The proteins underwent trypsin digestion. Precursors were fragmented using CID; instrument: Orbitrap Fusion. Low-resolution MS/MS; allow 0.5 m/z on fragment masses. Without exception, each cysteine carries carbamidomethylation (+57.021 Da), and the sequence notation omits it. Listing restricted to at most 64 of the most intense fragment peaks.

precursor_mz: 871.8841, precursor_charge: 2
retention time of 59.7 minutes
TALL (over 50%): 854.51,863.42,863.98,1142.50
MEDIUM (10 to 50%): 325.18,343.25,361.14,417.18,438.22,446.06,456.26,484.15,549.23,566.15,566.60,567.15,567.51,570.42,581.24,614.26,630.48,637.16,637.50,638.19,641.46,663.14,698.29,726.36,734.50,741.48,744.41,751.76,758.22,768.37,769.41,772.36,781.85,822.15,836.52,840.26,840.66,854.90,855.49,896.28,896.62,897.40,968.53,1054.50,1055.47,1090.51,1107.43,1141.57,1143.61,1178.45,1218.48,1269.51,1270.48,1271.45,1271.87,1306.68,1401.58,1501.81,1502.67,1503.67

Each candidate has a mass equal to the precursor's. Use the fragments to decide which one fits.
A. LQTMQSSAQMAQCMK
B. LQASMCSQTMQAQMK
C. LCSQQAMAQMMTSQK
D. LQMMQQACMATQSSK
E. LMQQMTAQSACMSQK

Candidate A.

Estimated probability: 99%
Fragment annotation: 438.22 y3, 768.37 y6, 1141.57 y10, 637.16 y5, 896.28 y7, 343.25 b3, 769.41 y6 isotope, 1269.51 y11, 566.15 y4, 1054.50 y9, 549.23 y4-NH3, 456.26 b4-H2O, 1501.81 y13, 325.18 b3-H2O, 484.15 y8++